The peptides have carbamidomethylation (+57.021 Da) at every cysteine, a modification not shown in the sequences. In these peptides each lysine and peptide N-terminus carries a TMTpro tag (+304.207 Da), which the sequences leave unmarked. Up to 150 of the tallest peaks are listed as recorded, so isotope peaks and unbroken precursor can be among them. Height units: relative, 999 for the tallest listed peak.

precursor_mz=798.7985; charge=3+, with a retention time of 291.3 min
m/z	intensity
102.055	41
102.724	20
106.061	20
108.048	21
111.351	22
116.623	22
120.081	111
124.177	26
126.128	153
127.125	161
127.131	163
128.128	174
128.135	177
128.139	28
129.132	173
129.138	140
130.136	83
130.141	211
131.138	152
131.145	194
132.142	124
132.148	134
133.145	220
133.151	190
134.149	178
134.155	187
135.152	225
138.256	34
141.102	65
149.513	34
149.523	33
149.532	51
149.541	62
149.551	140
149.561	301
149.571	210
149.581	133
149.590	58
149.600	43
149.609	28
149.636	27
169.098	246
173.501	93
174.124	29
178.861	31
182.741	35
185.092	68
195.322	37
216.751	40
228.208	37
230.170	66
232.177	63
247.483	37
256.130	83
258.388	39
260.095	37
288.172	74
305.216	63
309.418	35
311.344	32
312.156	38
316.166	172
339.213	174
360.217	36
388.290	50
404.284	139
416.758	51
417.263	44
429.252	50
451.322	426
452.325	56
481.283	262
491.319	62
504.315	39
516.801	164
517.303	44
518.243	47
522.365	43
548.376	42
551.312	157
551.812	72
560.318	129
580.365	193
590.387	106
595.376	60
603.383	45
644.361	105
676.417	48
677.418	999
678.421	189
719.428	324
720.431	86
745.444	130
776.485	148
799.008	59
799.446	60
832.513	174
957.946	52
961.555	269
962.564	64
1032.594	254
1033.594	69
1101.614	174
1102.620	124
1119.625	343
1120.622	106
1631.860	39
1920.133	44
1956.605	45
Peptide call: VSVQ[Deamidated]LEASPAFLAVPEK (high)
Modifications: deamidation on Q4; Molecular formula: C98[13C]14H182N20[15N]4O32; Monoisotopic mass: 2393.3703 Da; Error: +1.4 ppm; Bond coverage: 12 of 16; Source protein: Alpha-2-macroglobulin (A2M, Q7SIH1); Measured neutral mass: 2393.374 Da; Order taken from the database: P9-A13
Interpreted peaks: 102.055 is imm(E) | 120.081 is imm(F) | 126.128 is reporter | 127.125 is reporter | 127.131 is reporter | 128.128 is reporter | 128.135 is reporter | 128.139 is reporter | 129.132 is reporter | 129.138 is reporter | 130.136 is reporter | 130.141 is reporter | 131.138 is reporter | 131.145 is reporter | 132.142 is reporter | 132.148 is reporter | 133.145 is reporter | 133.151 is reporter | 134.149 is reporter | 134.155 is reporter | 135.152 is reporter | 141.102 is PA-CO internal | 169.098 is PA internal | 185.092 is SP internal | 256.130 is ASP internal | 305.216 is whole tag | 316.166 is PAF internal | 339.213 is y3²⁺ | 404.284 is b1 | 429.252 is PAFL internal | 451.322 is y1 | 452.325 is y1+i | 491.319 is b2 | 580.365 is y2 | 590.387 is b3 | 677.418 is y3 | 678.421 is y3+i | 719.428 is b4 | 720.431 is b4+i | 776.485 is y4 | 832.513 is b5 | 961.555 is b6 | 962.564 is b6+i | 1032.594 is b7 | 1033.594 is b7+i | 1101.614 is b8-H2O | 1102.620 is b8-H2O+i | 1119.625 is b8 | 1120.622 is b8+i

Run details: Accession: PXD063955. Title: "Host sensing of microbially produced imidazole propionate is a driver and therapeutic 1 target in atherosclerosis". The sample originates from Mus musculus. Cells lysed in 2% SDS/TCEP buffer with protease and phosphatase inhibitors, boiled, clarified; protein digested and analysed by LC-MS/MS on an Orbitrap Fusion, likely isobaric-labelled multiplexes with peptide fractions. Digestion enzyme: trypsin. Spectra were acquired by HCD fragmentation; the instrument was Orbitrap Fusion.